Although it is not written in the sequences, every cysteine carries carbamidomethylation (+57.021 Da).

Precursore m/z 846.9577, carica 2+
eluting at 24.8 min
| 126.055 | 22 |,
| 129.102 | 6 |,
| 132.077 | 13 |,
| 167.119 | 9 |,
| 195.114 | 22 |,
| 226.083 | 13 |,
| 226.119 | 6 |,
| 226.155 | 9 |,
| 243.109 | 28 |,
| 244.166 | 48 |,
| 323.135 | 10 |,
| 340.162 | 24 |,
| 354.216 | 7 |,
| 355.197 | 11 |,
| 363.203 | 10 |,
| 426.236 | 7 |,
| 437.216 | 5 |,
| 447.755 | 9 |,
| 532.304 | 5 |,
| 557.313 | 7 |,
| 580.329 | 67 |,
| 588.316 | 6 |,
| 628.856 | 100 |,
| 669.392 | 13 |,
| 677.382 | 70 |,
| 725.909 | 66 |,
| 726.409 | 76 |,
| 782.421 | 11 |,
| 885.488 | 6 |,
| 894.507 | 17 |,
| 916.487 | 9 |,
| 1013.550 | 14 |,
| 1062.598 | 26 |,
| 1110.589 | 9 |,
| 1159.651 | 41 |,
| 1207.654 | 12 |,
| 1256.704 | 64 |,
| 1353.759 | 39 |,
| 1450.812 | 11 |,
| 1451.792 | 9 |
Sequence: NQPPPPPAPQPTVQPK - 99%
Theoretical neutral mass: 1691.8995 Da
Precursor mass error: +0.8 ppm
Cleavages seen: 8 of 15
Measured neutral mass: 1691.901 Da
Order not shown by the fragments: N1-Q2, P7-A8, P9-Q10, P11-Q14, P15-K16
Marked peaks:
244.166 y2
669.392 y6
894.507 y8
447.755 y8²⁺
1062.598 y10
1159.651 y11
580.329 y11²⁺
1256.704 y12
628.856 y12²⁺
1353.759 y13
677.382 y13²⁺
1450.812 y14
725.909 y14²⁺
243.109 b2
340.162 b3
437.216 b4
129.102 y1-H2O
226.155 y2-H2O
354.216 y3-H2O
355.197 y3-NH3
226.083 b2-NH3
323.135 b3-NH3
167.119 internal-PP-CO
195.114 internal-PP
226.119 internal-QP
363.203 internal-PPPA
426.236 internal-QPTV
557.313 internal-PPPPPA
588.316 internal-PPPAPQ
726.409 y14²⁺ 13C

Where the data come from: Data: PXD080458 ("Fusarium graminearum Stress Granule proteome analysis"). The analysed material came from Fusarium graminearum. Recorded for this sample: extract: stress granule-enriched fraction. The proteins underwent trypsin digestion. Note that the instrument was Q Exactive.